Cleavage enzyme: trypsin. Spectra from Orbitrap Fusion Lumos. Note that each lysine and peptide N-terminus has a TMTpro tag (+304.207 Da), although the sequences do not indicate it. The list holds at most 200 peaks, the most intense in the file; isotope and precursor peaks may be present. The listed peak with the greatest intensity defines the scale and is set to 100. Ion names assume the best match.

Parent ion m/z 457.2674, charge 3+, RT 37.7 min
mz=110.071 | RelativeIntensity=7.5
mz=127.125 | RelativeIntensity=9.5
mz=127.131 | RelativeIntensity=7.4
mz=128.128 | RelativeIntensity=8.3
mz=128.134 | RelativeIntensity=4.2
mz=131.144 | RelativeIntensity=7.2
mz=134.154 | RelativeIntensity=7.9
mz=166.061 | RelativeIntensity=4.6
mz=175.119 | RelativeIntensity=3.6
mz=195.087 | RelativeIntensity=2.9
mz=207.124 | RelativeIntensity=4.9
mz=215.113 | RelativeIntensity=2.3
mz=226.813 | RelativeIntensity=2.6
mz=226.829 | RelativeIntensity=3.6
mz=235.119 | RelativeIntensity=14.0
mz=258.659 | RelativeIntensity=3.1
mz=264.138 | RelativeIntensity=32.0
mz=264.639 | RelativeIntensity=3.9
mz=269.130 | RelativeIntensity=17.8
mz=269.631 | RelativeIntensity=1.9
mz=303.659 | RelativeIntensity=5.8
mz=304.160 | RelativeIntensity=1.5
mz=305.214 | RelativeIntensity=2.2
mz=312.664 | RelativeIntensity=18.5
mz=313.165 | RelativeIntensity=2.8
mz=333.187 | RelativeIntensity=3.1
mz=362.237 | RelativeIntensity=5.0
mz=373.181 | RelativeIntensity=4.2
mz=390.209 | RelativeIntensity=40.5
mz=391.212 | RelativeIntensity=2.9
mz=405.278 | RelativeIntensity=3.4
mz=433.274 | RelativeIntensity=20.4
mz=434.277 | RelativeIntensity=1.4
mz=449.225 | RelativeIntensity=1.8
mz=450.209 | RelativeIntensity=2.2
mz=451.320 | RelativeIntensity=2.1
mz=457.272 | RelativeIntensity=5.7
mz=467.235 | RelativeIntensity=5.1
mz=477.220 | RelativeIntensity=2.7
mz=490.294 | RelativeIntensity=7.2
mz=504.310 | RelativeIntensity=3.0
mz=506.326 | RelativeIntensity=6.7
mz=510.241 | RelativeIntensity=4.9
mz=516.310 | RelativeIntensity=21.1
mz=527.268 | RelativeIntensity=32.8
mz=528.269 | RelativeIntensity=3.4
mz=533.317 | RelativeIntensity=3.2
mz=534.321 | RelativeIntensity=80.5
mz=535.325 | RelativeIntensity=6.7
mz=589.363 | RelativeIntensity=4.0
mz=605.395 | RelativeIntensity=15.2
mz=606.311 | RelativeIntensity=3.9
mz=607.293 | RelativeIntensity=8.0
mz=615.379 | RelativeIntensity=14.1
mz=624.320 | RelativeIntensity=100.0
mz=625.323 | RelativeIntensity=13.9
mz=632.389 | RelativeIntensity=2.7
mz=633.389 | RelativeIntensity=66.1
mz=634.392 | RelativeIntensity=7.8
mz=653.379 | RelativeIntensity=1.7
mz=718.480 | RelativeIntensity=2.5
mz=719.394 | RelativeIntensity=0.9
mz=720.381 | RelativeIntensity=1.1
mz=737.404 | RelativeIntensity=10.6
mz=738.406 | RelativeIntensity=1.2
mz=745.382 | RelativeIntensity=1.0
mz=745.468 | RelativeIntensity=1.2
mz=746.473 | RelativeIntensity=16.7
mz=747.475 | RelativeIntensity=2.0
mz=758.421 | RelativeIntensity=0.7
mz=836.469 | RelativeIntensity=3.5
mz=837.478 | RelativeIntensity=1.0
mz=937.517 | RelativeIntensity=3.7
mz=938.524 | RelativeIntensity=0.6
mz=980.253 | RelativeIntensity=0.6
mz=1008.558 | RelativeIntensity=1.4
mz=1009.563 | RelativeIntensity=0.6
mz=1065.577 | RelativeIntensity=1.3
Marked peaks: {"175.119": "y1 +R", "333.187": "y3 +TG", "390.209": "y4 +G", "527.268": "y5 +H", "264.138": "y5++", "624.320": "y6 +P", "312.664": "y6++", "737.404": "y7 +L", "836.469": "y8 +V", "937.517": "y9 +T", "1008.558": "y10 +A", "362.237": "b1 +G", "433.274": "b2 +A", "534.321": "b3 +T", "633.389": "b4 +V", "746.473": "b5 +L", "215.113": "y2-NH3", "373.181": "y4-NH3", "510.241": "y5-NH3", "606.311": "y6-H2O", "607.293": "y6-NH3", "303.659": "y6-H2O++", "719.394": "y7-H2O", "720.381": "y7-NH3", "516.310": "b3-H2O", "615.379": "b4-H2O", "405.278": "a2", "506.326": "a3", "605.395": "a4", "718.480": "a5", "195.087": "internal HG", "207.124": "internal PH-CO", "235.119": "internal PH", "450.209": "internal PHGTG", "110.071": "imm H", "305.214": "cleaved tag", "127.125": "reporter", "127.131": "reporter", "128.128": "reporter", "128.134": "reporter", "131.144": "reporter", "134.154": "reporter", "264.639": "y5++ isotope", "304.160": "y6-H2O++ isotope", "313.165": "y6++ isotope", "391.212": "y4 isotope", "434.277": "b2 isotope", "528.269": "y5 isotope", "535.325": "b3 isotope", "625.323": "y6 isotope", "634.392": "b4 isotope", "738.406": "y7 isotope", "747.475": "b5 isotope", "837.478": "y8 isotope", "938.524": "y9 isotope", "1009.563": "y10 isotope"}
Candidate peptides:
  GATVLPHGTGR (almost certain, 99%)
Formula: C53[13C]7H101N17[15N]2O17